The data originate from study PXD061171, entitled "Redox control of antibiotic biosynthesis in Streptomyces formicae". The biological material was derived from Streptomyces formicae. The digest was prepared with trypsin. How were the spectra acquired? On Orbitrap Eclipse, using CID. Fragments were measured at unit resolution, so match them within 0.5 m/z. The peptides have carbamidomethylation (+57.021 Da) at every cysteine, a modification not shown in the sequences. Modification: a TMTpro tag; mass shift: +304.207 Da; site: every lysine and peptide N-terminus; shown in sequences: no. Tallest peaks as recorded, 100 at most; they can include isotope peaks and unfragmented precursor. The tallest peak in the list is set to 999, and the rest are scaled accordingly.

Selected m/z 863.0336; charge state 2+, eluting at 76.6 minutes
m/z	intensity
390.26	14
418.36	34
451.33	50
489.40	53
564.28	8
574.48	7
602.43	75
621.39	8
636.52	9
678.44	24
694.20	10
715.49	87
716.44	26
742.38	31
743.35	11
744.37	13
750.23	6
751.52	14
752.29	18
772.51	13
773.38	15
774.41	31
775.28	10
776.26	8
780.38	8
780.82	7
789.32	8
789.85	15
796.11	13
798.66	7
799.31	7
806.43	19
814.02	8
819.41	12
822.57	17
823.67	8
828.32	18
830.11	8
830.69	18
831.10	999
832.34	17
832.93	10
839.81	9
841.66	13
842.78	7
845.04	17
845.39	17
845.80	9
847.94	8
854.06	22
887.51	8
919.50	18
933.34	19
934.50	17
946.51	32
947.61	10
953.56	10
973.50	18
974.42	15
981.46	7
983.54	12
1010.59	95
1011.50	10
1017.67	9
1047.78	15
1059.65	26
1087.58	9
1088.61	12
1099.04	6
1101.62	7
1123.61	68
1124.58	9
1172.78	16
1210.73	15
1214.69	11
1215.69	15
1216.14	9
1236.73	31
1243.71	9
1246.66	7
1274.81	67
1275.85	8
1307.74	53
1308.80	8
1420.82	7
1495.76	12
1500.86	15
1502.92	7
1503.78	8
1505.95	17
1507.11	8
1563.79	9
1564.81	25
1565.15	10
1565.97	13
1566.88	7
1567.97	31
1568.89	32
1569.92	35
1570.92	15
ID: LAIIGM[Oxidation]QGGIK
P(correct): 0.99
Modified residues: oxidation on M6 | Theoretical neutral mass: 1724.0516 Da | Error: +0.6 ppm | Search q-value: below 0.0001 | Protein: Quinone oxidoreductase (KY5_4126, A0A291QCE0) | Species: Streptomyces formicae | Observed mass: 1724.053 Da | Residues the ladder does not order: G5-Q7, G8-I10
Peak annotations: 418.36 b1, 451.33 y1, 489.40 b2, 602.43 b3, 678.44 y4, 715.49 b4, 716.44 b4 iso1, 854.06 precursor-H2O 2+, 1010.59 y7, 1011.50 y7 iso1, 1123.61 y8, 1124.58 y8 iso1, 1236.73 y9, 1274.81 b10, 1275.85 b10 iso1, 1307.74 y10, 1308.80 y10 iso1